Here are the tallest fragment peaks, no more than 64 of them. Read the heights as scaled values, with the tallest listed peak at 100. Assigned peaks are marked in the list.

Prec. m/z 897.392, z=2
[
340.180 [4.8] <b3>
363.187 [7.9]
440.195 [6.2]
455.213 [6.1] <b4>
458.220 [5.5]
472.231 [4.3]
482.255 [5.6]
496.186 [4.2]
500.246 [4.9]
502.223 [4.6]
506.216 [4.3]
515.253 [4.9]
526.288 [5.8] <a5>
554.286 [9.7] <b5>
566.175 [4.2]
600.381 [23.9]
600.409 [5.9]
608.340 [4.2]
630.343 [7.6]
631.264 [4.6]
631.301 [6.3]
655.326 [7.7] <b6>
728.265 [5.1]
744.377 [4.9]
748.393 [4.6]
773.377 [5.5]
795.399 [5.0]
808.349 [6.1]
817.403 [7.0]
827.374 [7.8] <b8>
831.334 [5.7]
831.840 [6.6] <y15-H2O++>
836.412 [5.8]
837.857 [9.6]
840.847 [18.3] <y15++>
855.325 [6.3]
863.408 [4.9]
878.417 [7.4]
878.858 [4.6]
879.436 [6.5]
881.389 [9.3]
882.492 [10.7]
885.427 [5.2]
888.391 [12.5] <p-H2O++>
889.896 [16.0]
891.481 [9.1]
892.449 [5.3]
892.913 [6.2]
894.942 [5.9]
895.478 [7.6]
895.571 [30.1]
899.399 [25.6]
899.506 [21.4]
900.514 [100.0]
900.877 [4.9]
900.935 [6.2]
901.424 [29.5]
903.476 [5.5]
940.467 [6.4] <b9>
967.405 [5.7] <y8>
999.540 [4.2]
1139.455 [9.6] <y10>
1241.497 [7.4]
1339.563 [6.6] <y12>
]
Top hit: IPEDVTGDIQC(cam)C(cam)SSGR
Posterior probability: 90%
Not ruled out: -
Mods: carbamidomethylation on C11 and carbamidomethylation on C12
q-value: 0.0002
Stretches of unproven order: P2-E3, G7-D8, Q10-R16

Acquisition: The sample was prepared from Arabidopsis thaliana. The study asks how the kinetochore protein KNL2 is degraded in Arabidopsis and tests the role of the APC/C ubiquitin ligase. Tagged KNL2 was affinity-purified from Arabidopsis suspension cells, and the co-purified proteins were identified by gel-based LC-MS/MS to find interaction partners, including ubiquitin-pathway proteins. Recorded for this sample: extract: IgG bead affinity purification, in-gel tryptic digest. enzyme=trypsin. Measurements were performed with maXis as the instrument.